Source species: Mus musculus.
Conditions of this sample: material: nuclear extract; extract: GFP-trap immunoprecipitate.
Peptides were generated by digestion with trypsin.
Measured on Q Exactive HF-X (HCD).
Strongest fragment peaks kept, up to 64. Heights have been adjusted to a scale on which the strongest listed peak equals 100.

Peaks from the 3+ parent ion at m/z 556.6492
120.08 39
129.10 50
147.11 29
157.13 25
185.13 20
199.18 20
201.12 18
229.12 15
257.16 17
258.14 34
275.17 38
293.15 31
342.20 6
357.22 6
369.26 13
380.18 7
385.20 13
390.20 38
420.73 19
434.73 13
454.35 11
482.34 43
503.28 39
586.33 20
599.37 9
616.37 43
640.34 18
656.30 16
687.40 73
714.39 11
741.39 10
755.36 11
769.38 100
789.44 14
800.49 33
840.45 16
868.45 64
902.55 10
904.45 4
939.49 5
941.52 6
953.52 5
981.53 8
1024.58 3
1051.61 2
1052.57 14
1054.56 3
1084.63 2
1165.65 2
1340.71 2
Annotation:
  129.10 y1-H2O
  147.11 y1
  157.13 int(LA-CO)
  185.13 int(LA)
  201.12 b2
  229.12 int(EV)
  257.16 y2-H2O
  258.14 y2-NH3
  275.17 y2
  342.20 int(EVL)
  357.22 b3
  385.20 b7++
  390.20 y3
  434.73 b8++
  503.28 y4
  616.37 y5
  640.34 b6
  687.40 y6
  741.39 a7
  769.38 b7
  800.49 y7
  840.45 a8
  868.45 b8
  981.53 b9
  1024.58 a10
  1052.57 b10
  1165.65 b11
Suggested sequence: LSRGPEEVLALIDQK
Certainty: 0.99
Mods: none | Chemical formula: C73H126N20O24 | Theoretical neutral mass: 1666.9254 Da | Precursor mass error: +0.2 ppm | Cleavages seen: 11 of 14 | Taxon: Mus musculus | Neutral mass: 1666.926 Da